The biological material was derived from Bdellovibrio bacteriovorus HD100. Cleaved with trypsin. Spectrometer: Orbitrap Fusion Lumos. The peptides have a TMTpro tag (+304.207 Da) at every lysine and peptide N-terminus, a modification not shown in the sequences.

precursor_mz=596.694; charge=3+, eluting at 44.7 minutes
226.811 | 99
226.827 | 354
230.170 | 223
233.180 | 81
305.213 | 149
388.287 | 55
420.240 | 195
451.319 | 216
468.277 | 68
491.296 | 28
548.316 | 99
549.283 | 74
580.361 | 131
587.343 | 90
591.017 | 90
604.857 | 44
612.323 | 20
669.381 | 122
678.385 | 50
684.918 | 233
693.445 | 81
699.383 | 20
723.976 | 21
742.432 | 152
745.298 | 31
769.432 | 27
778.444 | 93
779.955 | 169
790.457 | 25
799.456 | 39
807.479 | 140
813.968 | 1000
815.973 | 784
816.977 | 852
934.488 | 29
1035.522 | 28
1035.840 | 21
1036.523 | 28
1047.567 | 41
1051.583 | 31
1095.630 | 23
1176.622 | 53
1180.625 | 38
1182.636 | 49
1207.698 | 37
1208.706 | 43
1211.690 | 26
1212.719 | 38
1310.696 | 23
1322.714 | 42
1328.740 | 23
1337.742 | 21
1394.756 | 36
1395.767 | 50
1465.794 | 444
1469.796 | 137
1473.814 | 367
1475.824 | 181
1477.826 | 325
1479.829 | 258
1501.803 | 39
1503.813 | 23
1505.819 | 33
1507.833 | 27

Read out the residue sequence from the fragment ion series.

The precursor at m/z 596.694, charge 3+, has a neutral mass of 1787.060 Da.

Stepping through the y ions from the C-terminus, beginning from water plus a proton (19.018):
y1 451.319: +432.301 = K(+304.21)
y2 580.361: +129.042 = E
y3 693.445: +113.084 = L/I
Beyond the last y ion, up to the whole peptide (MH+): 1094.62 = a gap (residues unknown)

b ions, from the N-terminus, starting at a proton (1.007):
b1 420.240: +419.233 = D with the terminal +304.21
b2 549.283: +129.043 = E
b4 1095.630: +546.347 = possibly K(+304.21) + N
b5 1208.706: +113.076 = L/I
b6 1337.742: +129.036 = E
Whole peptide (MH+, less water) minus the last b ion: 432.31 = K(+304.21)

So far the sequence reads DE(546.347 Da)LEK, with masses in place of the unread parts. Leu and Ile weigh the same, so both are written L.

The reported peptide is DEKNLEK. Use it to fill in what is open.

K(+304.21)N accounts for the 546.347 gap (calc. 546.345).
Peptide mass: 1787.061 Da (calculated).

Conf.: 99%
Identified fragments:
- tag ion, 305.213
- b1, 420.240
- y1, 451.319
- b3(2+), 491.296
- b4(2+), 548.316
- b2, 549.283
- y2, 580.361
- precursor-NH3(3+), 591.017
- b5(2+), 604.857
- b6(2+), 669.381
- y6(2+), 684.918
- y3, 693.445
- y4-NH3, 790.457
- b4, 1095.630
- b5, 1208.706
- b6, 1337.742